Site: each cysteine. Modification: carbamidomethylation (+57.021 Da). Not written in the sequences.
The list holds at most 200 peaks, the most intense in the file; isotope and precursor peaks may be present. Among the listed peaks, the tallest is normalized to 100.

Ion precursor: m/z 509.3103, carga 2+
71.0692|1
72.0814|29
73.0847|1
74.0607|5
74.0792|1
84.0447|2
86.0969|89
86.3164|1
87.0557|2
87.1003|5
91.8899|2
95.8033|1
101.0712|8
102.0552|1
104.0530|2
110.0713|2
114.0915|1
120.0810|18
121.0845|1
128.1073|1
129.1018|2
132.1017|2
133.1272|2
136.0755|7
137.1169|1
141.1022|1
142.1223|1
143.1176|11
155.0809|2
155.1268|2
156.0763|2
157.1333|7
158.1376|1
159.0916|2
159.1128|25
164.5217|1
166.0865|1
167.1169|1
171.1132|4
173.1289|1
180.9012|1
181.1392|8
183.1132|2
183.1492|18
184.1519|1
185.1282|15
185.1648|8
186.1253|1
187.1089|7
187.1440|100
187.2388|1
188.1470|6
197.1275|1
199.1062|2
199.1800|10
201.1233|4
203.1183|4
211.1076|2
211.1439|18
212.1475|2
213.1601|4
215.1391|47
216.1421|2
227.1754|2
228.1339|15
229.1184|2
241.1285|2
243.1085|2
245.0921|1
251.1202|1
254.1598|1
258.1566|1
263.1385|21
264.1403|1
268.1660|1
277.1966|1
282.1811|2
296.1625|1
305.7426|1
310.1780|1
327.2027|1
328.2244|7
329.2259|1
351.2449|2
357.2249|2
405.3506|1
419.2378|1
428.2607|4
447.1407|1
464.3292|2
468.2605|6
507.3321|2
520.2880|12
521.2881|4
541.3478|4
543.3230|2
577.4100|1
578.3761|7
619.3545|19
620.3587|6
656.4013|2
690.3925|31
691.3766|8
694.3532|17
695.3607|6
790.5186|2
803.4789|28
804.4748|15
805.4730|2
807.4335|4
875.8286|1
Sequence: TILAVTRPF, likely; or TLLAVTRPF, long shot
The I/L forms fit the peaks equally well.
Measured neutral mass: 1016.606 Da
Peak assignments (first sequence): 72.08 (imm. V), 73.08 (imm. V isotope), 74.06 (a1), 86.10 (imm. L/I), 87.10 (imm. L/I isotope), 120.08 (imm. F), 121.08 (imm. F isotope), 143.12 (internal AV-CO), 157.13 (internal LA-CO), 158.14 (internal LA-CO isotope), 166.09 (y1), 171.11 (internal AV), 173.13 (internal VT-CO), 183.11 (internal VT-H2O), 185.13 (internal LA), 187.14 (a2), 188.15 (a2 isotope), 197.13 (b2-H2O), 199.18 (internal IL-CO), 201.12 (internal VT), 215.14 (b2), 216.14 (b2 isotope), 227.18 (internal IL), 254.16 (internal RP), 258.16 (internal TR), 263.14 (y2), 264.14 (y2 isotope), 310.18 (y5++), 328.22 (b3), 329.23 (b3 isotope), 357.22 (internal VTR), 419.24 (y3), 428.26 (internal AVTR), 520.29 (y4), 521.29 (y4 isotope), 619.35 (y5), 620.36 (y5 isotope), 690.39 (y6), 803.48 (y7)

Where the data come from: The origin of the sample is Homo sapiens. Sample conditions: material: cultured cells; fraction: HILIC fraction 5. Fragment ions were generated by HCD.